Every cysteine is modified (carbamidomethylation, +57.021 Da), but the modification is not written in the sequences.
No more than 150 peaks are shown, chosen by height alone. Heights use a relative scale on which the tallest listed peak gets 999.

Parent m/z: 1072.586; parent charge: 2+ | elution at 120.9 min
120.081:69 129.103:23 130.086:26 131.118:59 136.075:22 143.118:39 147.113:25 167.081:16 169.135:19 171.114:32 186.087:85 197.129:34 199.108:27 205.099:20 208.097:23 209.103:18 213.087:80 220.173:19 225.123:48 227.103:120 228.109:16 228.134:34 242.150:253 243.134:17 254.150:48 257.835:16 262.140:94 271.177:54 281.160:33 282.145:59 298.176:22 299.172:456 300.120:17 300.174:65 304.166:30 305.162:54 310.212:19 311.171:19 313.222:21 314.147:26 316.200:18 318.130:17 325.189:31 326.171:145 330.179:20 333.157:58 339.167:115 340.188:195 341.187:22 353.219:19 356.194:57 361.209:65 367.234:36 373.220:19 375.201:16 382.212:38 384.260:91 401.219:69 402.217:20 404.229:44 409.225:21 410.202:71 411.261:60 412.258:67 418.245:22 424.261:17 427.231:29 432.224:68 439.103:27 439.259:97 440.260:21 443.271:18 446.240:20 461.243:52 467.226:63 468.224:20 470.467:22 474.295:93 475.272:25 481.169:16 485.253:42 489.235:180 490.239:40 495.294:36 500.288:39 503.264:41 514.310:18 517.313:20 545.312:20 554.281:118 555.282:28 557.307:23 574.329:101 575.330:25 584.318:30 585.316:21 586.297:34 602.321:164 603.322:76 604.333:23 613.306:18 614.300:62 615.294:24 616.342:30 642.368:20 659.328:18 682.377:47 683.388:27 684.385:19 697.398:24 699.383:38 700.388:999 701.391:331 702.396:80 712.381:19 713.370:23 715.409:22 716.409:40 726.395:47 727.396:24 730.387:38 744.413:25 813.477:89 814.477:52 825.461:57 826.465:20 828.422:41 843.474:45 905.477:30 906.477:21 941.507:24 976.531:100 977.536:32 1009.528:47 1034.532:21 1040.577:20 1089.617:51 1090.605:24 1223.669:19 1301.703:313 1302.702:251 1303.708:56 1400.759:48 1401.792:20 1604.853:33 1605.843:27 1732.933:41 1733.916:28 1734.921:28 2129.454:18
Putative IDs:
1) IQGIGAGFVPDIYIPELVDK, 0.99
Modified residues: none
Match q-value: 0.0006
Neutral mass: 2143.157 Da
Order not shown by the fragments: I1-Q2, G5-A6, G7-F8, P10-D11, P15-E16
Peaks accounted for:
m/z 700.388: y6
m/z 299.172: b3
m/z 701.391: y6 isotope
m/z 1301.703: y11
m/z 242.150: b2
m/z 1302.702: y11 isotope
m/z 340.188: internal IPE
m/z 489.235: internal PDIY
m/z 602.321: internal PDIYI
m/z 326.171: internal PDI
m/z 227.103: internal PE
m/z 554.281: internal PELVD
m/z 976.531: y8
m/z 262.140: y2
m/z 474.295: y4
m/z 384.260: a4
m/z 813.477: y7
m/z 186.087: internal QG
m/z 702.396: y6 2nd isotope
m/z 213.087: internal PD
m/z 603.322: internal PDIYI isotope
m/z 120.081: imm F
m/z 401.219: internal GFVP
m/z 412.258: b4
m/z 361.209: y3
m/z 300.174: b3 isotope
m/z 282.145: b3-NH3
m/z 333.157: internal GAGF
m/z 356.194: internal QGIG
m/z 825.461: b9-H2O
m/z 1303.708: y11 2nd isotope
m/z 271.177: a3
m/z 814.477: y7 isotope
m/z 1089.617: y9
m/z 1400.759: y12
m/z 225.123: b2-NH3
m/z 726.395: b8-H2O
m/z 682.377: y6-H2O
m/z 843.474: b9
m/z 1732.933: y16
m/z 490.239: internal PDIY isotope
m/z 716.409: a8
m/z 143.118: internal GI-CO
m/z 586.297: y5-NH3
m/z 197.129: internal VP
m/z 228.134: internal GIG
m/z 281.160: b3-H2O
m/z 1604.853: y14
m/z 171.114: internal GI
m/z 977.536: y8 isotope
m/z 304.166: internal GFV
m/z 555.282: internal PELVD isotope
m/z 199.108: internal PE-CO
m/z 1605.843: y14 isotope
m/z 130.086: y1-NH3
m/z 147.113: y1
m/z 744.413: b8
m/z 727.396: b8-H2O isotope
m/z 129.103: y1-H2O
m/z 136.075: imm Y
m/z 826.465: b9-H2O isotope
m/z 205.099: internal GF
m/z 169.135: internal VP-CO
m/z 243.134: internal EL
m/z 375.201: internal AGFV

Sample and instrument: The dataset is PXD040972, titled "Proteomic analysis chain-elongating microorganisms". Recorded for this sample: organism: Clostridium kluyveri-dominated enrichment culture; material: cell pellet; medium: mineral medium. The peptides result from digestion with trypsin. Mass spectrometer Q Exactive, fragmentation HCD.